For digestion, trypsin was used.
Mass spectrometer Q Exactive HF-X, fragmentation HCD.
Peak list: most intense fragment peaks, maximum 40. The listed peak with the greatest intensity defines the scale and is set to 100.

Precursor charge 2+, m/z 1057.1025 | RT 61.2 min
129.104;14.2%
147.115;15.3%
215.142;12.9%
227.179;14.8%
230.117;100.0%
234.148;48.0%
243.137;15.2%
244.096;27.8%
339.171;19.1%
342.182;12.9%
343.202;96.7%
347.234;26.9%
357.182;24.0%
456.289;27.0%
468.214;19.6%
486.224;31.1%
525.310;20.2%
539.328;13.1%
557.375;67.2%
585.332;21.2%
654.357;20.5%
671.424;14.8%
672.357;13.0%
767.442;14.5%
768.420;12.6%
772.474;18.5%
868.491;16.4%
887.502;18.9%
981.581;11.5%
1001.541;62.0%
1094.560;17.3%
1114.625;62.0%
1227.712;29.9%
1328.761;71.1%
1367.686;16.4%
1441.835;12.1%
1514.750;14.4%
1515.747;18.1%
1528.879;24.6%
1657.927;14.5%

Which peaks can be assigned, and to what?
y1 +K	147.115
y2 +S	234.148
y3 +I	347.234
y5 +PI	557.375
y6 +N	671.424
y7 +T	772.474
y8 +D	887.502
y9 +N	1001.541
y10 +I	1114.625
y11 +L	1227.712
y12 +T	1328.761
y13 +I	1441.835
y14 +S	1528.879
y15 +E	1657.927
b2 +TQ	230.117
b3 +L	343.202
b4 +L	456.289
b5 +E	585.332
y1-H2O	129.104
b6-H2O	654.357
b7-H2O	767.442
b7-NH3	768.420
b8-H2O	868.491
b9-H2O	981.581
int. IT	215.142
int. LL	227.179

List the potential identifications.
TQLLESITLINDTNPIISK (0.99)
Likely also present: EINEIFSWTNTNEFLQK (2+, m/z 1057.03): b2 243.137, b3 357.182, b4 486.224, y9 1094.560, y11 1367.686, y12 1514.750